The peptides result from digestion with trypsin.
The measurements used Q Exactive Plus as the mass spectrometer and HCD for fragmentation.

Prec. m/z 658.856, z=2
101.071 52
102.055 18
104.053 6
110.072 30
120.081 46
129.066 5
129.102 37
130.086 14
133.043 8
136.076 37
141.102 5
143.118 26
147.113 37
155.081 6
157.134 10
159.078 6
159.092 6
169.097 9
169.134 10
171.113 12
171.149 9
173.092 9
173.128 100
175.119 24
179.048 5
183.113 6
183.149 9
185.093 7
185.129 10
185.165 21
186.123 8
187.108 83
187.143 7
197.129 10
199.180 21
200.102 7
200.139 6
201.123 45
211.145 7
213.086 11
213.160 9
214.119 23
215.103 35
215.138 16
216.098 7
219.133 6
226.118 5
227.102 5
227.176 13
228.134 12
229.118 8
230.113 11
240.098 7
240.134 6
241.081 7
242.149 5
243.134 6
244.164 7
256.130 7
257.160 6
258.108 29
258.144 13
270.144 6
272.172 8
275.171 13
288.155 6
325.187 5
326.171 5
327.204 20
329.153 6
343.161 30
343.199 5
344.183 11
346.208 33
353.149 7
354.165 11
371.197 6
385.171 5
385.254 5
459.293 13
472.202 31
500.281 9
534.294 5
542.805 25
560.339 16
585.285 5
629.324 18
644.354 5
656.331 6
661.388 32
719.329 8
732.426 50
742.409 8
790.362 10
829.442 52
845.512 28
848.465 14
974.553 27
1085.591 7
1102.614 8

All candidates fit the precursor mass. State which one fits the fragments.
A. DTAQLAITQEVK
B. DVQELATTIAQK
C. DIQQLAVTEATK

(B)

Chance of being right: 99%
Labelled peaks: {"101.071": "immonium Q", "102.055": "immonium E", "129.102": "y1-H2O", "130.086": "y1-NH3", "147.113": "y1", "187.108": "a2", "215.103": "b2", "257.160": "y2-H2O", "258.144": "y2-NH3", "275.171": "y2", "343.161": "b3", "346.208": "y3", "459.293": "y4", "472.202": "b4", "542.805": "y10-H2O^2+", "560.339": "y5", "585.285": "b5", "656.331": "b6", "661.388": "y6", "732.426": "y7", "845.512": "y8", "974.553": "y9", "1085.591": "y10-NH3", "1102.614": "y10"}